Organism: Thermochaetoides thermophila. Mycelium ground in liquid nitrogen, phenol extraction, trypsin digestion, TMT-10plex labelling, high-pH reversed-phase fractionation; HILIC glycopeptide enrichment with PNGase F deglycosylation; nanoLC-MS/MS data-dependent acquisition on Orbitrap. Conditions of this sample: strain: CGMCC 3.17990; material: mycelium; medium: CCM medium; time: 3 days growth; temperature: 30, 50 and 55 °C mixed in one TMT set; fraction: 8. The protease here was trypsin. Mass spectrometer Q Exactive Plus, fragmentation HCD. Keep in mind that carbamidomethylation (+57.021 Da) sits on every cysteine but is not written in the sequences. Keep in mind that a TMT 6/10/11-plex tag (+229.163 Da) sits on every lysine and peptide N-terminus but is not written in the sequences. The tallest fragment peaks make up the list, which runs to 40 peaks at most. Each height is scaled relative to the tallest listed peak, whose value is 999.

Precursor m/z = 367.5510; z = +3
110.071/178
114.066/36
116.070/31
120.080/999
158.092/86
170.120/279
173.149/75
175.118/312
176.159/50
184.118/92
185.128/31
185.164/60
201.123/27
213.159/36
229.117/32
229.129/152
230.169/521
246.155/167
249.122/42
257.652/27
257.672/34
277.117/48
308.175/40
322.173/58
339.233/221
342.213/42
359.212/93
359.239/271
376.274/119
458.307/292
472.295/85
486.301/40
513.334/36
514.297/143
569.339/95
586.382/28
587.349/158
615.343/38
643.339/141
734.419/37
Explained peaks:
imm H	110.071
imm F	120.080
y1-NH3	158.092
y1	175.118
b1++	184.118
int(IA)	185.128
int(VI-CO)	185.164
int(EV-CO)	201.123
int(VI)	213.159
int(EV)	229.117
y2-NH3	229.129
tag ion	230.169
y2	246.155
int(FE-CO)	249.122
b2++	257.652
int(FE)	277.117
b3++	322.173
a1	339.233
y3-NH3	342.213
y3	359.239
y4	458.307
a2	486.301
b2	514.297
y5-H2O	569.339
y5	587.349
a3	615.343
b3	643.339
y6	734.419
Putative peptide: HFEVIAR
Estimated confidence: 99%
Alternatives: none
PTMs: only the fixed ones | Formula: C48[13C]4H82N13[15N]O12 | Calculated monoisotopic mass: 1099.6341 Da | Precursor mass error: -2.7 ppm | Share of listed intensity explained: 83% | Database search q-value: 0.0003 | Protein match: Magnesium-dependent phosphatase-like protein (CTHT_0037470, G0S7Y7) | Protein's organism: Chaetomium thermophilum | Order not shown by the fragments: none